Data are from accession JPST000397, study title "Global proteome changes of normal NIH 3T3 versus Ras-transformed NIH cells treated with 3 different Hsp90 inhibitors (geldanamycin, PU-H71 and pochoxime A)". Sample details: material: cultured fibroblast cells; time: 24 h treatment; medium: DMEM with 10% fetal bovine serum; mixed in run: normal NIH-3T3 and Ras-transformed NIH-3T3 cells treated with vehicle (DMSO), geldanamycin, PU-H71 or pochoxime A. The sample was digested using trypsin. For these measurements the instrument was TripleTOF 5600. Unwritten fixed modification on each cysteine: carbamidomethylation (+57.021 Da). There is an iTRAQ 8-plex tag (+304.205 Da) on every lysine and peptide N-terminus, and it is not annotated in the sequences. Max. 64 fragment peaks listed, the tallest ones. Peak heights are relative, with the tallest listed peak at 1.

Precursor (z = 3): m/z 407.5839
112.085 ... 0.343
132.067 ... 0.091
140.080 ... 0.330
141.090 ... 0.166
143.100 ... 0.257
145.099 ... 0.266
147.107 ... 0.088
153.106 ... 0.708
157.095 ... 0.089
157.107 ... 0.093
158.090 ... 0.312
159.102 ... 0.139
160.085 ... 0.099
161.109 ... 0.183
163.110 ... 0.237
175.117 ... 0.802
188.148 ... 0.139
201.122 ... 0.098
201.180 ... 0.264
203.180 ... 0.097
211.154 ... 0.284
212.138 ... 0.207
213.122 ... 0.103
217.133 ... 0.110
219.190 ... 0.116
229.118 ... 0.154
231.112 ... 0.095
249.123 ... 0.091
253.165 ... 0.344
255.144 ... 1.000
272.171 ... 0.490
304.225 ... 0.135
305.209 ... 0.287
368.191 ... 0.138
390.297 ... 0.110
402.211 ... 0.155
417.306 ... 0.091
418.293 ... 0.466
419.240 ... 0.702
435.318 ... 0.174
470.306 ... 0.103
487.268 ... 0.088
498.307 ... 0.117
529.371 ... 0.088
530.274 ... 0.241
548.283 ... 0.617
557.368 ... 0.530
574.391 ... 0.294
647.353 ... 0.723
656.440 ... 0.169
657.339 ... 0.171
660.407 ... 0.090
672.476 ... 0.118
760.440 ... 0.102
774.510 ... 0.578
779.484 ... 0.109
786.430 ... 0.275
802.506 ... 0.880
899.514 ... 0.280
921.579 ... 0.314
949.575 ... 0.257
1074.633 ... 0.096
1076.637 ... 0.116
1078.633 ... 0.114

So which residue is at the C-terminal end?
Arginine (R).

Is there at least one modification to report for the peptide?
No, nothing to report.

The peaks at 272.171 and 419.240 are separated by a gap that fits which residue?
The gap comes to 147.069. The residue that fits is phenylalanine (F), residue mass 147.068.

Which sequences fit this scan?
1) LRVEFPR (99%)

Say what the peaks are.
175.117: y1 +R
272.171: y2 +P
419.240: y3 +F
548.283: y4 +E
647.353: y5 +V
418.293: b1 +L
574.391: b2 +R
802.506: b4 +VE
949.575: b5 +F
157.107: y1-18
158.090: y1-17
255.144: y2-17
402.211: y3-17
530.274: y4-18
786.430: y6-17
557.368: b2-17
656.440: b3-17
390.297: a1
774.510: a4
921.579: a5
201.122: VE-28 internal
229.118: VE internal
305.209: whole tag

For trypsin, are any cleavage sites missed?
Missed sites: 1, after R2.

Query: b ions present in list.
b1, b2, b4 and b5.

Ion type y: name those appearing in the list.
y1, y2, y3, y4 and y5.

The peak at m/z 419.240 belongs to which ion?
m/z 419.240 is assigned as y3, that is, the last 3 residues (FPR), charge 1+.